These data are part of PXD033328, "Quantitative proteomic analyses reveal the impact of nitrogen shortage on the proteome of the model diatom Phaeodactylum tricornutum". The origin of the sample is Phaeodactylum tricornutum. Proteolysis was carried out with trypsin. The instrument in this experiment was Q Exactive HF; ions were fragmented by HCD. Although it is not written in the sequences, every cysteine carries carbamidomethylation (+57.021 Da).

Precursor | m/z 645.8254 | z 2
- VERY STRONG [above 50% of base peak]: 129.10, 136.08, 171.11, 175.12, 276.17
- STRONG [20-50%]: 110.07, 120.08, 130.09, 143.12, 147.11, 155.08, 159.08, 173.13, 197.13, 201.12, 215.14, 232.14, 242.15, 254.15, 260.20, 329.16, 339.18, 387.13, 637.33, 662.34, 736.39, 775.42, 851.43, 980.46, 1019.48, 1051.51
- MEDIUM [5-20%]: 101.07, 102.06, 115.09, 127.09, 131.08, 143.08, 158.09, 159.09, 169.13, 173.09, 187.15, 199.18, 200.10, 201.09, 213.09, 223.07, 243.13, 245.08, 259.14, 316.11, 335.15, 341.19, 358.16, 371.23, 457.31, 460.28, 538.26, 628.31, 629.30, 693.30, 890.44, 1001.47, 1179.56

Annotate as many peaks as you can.
y1 +K 147.11
y2 +L 260.20
y4 +AE 460.28
y6 +SD 662.34
y7 +L 775.42
y8 +D 890.44
y9 +E 1019.48
b2 +AS 159.08
y1-H2O 129.10
y1-NH3 130.09
y3-H2O 371.23
y9-H2O 1001.47
b3-H2O 254.15
a2 131.08
imm E 102.06

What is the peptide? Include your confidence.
{"ASIEDLSDAELK": "very strong, 99%"}

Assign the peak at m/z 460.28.
m/z: 460.28 | Ion: y4 | Description: the last 4 residues (AELK), charge 1+

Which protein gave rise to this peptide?
Phosphoglycerate kinase (PGK1, Q9M7P7), residues 44 to 55.

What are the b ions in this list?
b2.